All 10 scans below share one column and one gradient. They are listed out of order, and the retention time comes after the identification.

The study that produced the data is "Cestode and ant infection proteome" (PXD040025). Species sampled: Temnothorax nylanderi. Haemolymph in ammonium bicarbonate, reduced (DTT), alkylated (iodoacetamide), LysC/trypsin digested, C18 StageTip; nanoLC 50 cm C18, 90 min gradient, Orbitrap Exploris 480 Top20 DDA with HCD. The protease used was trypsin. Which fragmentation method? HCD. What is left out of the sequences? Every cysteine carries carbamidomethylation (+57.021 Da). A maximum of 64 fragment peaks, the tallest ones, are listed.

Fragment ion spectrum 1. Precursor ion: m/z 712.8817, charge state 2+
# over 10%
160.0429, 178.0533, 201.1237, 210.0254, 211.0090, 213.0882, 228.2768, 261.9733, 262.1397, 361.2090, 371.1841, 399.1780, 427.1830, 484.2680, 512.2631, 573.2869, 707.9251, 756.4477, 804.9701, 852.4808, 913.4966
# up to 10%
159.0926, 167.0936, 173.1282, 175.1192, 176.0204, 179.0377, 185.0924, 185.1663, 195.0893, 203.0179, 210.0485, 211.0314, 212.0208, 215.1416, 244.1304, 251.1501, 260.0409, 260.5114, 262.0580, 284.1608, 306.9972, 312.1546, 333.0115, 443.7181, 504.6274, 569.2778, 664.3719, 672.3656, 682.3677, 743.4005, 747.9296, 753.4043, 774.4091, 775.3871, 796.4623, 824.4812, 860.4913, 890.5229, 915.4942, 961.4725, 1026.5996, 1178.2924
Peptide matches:
  GFGHIGIAVPDVDK | 0.99
Annotation:
244.1304 y2-H2O
262.1397 y2
312.1546 internal VPD
361.2090 y3
371.1841 a4
399.1780 b4
427.1830 internal PDVD
484.2680 a5
512.2631 b5
569.2778 b6
573.2869 y5
672.3656 y6
682.3677 b7
743.4005 y7
753.4043 b8
824.4812 a9
852.4808 b9
913.4966 y9
1026.5996 y10
RT (min): 77.8

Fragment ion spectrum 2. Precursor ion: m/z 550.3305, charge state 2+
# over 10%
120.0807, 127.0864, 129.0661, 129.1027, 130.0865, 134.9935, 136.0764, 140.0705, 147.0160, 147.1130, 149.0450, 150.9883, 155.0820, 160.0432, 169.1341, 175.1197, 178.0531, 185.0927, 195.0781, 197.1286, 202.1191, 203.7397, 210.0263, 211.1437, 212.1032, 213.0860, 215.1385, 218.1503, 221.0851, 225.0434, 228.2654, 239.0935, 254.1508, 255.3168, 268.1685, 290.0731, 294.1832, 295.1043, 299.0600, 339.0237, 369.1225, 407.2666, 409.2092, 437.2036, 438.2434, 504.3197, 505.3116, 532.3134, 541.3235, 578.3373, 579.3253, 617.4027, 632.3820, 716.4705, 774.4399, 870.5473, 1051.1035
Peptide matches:
  QTGPVLPLFK | 0.99
Annotation:
120.0807 imm(F)
129.1027 y1-H2O
130.0865 y1-NH3
147.1130 y1
202.1191 a2
212.1032 b2-H2O
213.0860 b2-NH3
254.1508 internal GPV
294.1832 y2
407.2666 y3
504.3197 y4
541.3235 precursor-H2O²⁺
578.3373 b6-H2O
617.4027 y5
716.4705 y6
870.5473 y8
RT (min): 91.6

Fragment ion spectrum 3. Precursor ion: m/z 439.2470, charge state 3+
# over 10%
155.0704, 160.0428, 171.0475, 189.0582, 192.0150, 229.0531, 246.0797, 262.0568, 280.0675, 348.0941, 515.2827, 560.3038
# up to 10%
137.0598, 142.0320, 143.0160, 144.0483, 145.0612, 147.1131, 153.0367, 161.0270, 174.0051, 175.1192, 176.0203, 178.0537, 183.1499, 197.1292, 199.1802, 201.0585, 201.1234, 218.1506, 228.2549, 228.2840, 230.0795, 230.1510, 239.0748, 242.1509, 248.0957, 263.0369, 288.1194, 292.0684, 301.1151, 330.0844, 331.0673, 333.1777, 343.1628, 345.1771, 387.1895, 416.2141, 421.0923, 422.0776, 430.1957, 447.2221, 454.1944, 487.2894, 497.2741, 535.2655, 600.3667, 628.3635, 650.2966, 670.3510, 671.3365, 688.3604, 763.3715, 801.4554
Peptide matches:
  KTDAVLQLNDAK | 0.99
Annotation:
147.1131 y1
201.1234 y2-NH3
218.1506 y2
230.1510 b2
333.1777 y3
345.1771 b3
416.2141 b4
430.1957 y4-NH3
447.2221 y4
487.2894 a5
497.2741 b5-H2O
515.2827 b5
560.3038 y5
628.3635 b6
670.3510 y6-H2O
671.3365 y6-NH3
688.3604 y6
801.4554 y7
RT (min): 44.0

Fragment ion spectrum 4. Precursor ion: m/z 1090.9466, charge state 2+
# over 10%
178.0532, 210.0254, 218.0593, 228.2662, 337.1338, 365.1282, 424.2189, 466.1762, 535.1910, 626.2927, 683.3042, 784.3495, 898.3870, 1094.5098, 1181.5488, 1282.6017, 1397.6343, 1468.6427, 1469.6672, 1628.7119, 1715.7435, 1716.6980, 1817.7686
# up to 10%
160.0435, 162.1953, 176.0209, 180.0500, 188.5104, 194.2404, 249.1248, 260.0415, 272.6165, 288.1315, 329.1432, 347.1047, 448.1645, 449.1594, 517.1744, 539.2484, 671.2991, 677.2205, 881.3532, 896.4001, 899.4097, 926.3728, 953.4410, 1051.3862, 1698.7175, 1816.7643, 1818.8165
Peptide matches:
  CGFTSCADTSPVNTGSDGGYK | 0.99
Annotation:
218.0593 b2
249.1248 internal FT
337.1338 a3
347.1047 internal CAD
365.1282 b3
424.2189 y4
448.1645 b4-H2O
466.1762 b4
535.1910 b5-H2O
539.2484 y5
683.3042 y7
784.3495 y8
881.3532 y9-NH3
898.3870 y9
1094.5098 y11
1181.5488 y12
1282.6017 y13
1397.6343 y14
1468.6427 y15
1628.7119 y16
1698.7175 y17-NH3
1715.7435 y17
1816.7643 y18
1817.7686 y18 iso1
RT (min): 54.7

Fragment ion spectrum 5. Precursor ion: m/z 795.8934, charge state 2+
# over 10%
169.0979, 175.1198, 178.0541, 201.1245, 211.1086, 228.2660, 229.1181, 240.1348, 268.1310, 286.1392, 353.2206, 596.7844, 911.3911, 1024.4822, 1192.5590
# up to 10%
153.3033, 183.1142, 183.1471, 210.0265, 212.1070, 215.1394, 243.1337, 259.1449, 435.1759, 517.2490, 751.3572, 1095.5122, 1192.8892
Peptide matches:
  EVGIPALCFSPMNR | 0.99
Annotation:
169.0979 internal PA
175.1198 y1
201.1245 a2
211.1086 b2-H2O
229.1181 b2
268.1310 b3-H2O
286.1392 b3
517.2490 y4
596.7844 y10²⁺
751.3572 y6
911.3911 y7
1024.4822 y8
1095.5122 y9
1192.5590 y10
RT (min): 100.5

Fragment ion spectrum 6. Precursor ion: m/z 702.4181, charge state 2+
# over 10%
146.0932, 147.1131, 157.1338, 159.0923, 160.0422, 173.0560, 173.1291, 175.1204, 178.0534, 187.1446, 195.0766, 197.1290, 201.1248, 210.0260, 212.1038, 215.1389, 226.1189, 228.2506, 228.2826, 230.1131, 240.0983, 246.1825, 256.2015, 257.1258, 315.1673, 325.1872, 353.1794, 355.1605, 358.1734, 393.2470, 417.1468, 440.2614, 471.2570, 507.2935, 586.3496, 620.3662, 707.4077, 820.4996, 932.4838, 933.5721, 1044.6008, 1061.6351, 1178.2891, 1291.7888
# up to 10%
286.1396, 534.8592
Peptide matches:
  ITQQILSINFVK | 0.99
Annotation:
147.1131 y1
187.1446 a2
197.1290 b2-H2O
215.1389 b2
246.1825 y2
315.1673 internal SIN
325.1872 b3-H2O
358.1734 internal TQQ
393.2470 y3
471.2570 b4
507.2935 y4
586.3496 y10-H2O²⁺
707.4077 y6
820.4996 y7
933.5721 y8
1044.6008 y9-NH3
1061.6351 y9
RT (min): 93.8

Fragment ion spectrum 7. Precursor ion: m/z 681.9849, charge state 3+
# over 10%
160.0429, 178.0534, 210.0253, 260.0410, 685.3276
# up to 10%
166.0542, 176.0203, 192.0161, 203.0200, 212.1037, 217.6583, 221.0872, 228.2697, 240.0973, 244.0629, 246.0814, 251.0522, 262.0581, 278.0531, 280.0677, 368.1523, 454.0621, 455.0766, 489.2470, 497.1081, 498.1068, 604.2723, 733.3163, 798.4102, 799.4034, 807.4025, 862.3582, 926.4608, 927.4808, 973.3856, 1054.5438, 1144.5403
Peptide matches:
  IRGQDDLQQQEEDNNNK | 0.99
Annotation:
489.2470 y4
604.2723 y5
685.3276 b6
733.3163 y6
798.4102 b7
862.3582 y7
926.4608 b8
973.3856 y8-NH3
1054.5438 b9
RT (min): 24.6

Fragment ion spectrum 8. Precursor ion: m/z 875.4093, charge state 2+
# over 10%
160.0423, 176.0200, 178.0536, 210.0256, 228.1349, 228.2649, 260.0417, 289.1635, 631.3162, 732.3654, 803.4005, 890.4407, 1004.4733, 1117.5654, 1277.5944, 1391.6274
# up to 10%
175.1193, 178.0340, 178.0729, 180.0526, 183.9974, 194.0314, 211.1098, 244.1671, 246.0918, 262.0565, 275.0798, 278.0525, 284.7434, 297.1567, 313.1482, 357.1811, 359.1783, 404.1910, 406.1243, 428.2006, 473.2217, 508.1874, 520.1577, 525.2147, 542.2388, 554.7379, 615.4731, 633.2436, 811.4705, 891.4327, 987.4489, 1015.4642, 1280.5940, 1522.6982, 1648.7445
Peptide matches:
  INMNCINSATGAVDNR | 0.99
Annotation:
175.1193 y1
211.1098 b2-NH3
228.1349 b2
246.0918 internal NM
275.0798 internal NC
289.1635 y2
359.1783 b3
404.1910 y3
406.1243 internal MNC
473.2217 b4
631.3162 y6
633.2436 b5
732.3654 y7
803.4005 y8
890.4407 y9
987.4489 y10-NH3
1004.4733 y10
1117.5654 y11
1277.5944 y12
1391.6274 y13
1522.6982 y14
RT (min): 61.1

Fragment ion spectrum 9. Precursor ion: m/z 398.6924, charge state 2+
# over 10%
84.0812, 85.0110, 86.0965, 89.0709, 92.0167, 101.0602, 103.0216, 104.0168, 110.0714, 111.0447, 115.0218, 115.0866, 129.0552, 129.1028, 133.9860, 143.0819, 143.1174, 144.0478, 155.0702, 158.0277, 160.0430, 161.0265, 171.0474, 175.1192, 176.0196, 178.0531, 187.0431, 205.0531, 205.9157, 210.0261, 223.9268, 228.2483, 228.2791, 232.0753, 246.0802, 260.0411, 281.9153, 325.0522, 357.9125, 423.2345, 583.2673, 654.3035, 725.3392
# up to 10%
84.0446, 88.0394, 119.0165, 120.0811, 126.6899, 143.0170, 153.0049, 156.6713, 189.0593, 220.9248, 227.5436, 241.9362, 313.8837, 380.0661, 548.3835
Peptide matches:
  AAACFTR | 0.99
Annotation:
115.0866 a2
120.0811 imm(F)
143.0819 b2
175.1192 y1
423.2345 y3
583.2673 y4
654.3035 y5
725.3392 y6
RT (min): 25.4

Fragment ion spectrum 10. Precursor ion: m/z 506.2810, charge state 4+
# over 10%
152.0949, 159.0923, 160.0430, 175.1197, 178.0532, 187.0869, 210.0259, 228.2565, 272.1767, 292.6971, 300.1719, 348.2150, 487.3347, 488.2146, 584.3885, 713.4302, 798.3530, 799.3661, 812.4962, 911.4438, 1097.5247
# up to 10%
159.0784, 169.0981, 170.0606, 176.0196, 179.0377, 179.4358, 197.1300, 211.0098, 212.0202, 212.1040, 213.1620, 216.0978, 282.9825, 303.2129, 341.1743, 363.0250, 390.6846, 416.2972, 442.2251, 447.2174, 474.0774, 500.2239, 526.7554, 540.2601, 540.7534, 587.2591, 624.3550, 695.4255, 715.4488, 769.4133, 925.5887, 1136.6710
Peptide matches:
  LWNTFHSPNLVEPAIKR | 0.99
Annotation:
159.0923 imm(W)
169.0981 internal PA
175.1197 y1
212.1040 internal PN
216.0978 internal NT
272.1767 a2
292.6971 y5²⁺
300.1719 b2
303.2129 y2
348.2150 y6-H2O²⁺
416.2972 y3
487.3347 y4
500.2239 internal NTFH
540.2601 b9-H2O²⁺
540.7534 b9-NH3²⁺
584.3885 y5
695.4255 y6-H2O
713.4302 y6
812.4962 y7
925.5887 y8
1097.5247 b9
1136.6710 y10
RT (min): 76.6